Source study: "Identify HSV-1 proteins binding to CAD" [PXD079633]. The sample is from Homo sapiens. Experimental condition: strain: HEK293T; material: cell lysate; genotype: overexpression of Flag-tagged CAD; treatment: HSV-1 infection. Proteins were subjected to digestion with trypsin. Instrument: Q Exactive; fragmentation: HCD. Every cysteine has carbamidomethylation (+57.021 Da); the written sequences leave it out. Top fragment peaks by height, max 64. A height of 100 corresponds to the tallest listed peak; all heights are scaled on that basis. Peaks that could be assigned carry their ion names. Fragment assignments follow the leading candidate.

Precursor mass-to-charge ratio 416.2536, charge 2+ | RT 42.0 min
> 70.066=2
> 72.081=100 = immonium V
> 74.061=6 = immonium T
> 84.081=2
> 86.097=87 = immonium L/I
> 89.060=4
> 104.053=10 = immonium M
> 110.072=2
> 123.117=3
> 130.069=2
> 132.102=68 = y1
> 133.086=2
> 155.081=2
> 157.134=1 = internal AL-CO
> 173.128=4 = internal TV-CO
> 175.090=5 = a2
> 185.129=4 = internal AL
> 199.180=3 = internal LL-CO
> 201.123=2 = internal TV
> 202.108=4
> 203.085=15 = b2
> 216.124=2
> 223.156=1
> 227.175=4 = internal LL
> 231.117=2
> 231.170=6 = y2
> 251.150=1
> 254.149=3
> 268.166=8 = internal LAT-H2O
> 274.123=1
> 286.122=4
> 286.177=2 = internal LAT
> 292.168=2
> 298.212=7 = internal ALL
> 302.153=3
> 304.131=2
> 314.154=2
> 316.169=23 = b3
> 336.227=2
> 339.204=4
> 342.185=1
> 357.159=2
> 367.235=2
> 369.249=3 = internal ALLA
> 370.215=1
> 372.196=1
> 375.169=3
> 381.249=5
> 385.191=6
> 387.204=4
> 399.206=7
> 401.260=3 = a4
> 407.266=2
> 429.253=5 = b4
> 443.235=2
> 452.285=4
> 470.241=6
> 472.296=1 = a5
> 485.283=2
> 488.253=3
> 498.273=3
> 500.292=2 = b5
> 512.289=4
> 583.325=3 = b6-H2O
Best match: MALLATVL [near certain, 98%]
Intensity explained: 77% | Bond coverage: 6 of 7 | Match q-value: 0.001 | Source protein: Multifunctional protein CAD (CAD, P27708) | Residues: 2215-2222 | Termini: one end was not made by the enzyme